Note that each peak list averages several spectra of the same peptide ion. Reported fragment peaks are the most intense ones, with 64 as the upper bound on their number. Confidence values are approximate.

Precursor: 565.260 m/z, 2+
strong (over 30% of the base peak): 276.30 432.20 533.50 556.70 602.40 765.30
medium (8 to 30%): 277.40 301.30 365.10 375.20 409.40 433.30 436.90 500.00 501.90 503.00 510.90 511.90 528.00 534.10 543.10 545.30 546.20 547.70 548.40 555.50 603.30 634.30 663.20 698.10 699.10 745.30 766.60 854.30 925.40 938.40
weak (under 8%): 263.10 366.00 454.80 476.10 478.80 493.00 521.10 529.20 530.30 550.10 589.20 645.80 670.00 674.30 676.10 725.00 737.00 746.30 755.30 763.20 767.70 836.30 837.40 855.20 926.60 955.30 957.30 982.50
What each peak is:
  276.30 y2 +TR
  375.20 y3 +V
  432.20 y4 +G
  545.30 y5 +I
  602.40 y6 +G
  765.30 y7 +Y
  925.40 y8 +C[+57.0215]
  982.50 y9 +G
  365.10 b3 +M[+15.9949]GC[+57.0215]
  528.00 b4 +Y
  698.10 b6 +GI
  755.30 b7 +G
  854.30 b8 +V
  955.30 b9 +T
  836.30 b8-H2O
  500.00 a4
  366.00 b3 isotope
  433.30 y4 isotope
  546.20 y5 isotope
  603.30 y6 isotope
  699.10 b6 isotope
  855.20 b8 isotope
  926.60 y8 isotope
Assignment: M[+15.9949]GC[+57.0215]YGIGVTR
Confidence: 99%
Modified residues: oxidation on M1 and carbamidomethylation on C3; Chemical formula: C46H76N14O15S2; Share of listed intensity explained: 49%; Protein: Proline--tRNA ligase (proS, P16659); Residues: 441-450; Protein's organism: Escherichia coli; Order not fixed by the main ion series: none

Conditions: Taxon: Escherichia coli. The spectra were recorded with CID fragmentation. Fragments were measured at unit resolution, so match them within 0.5 m/z.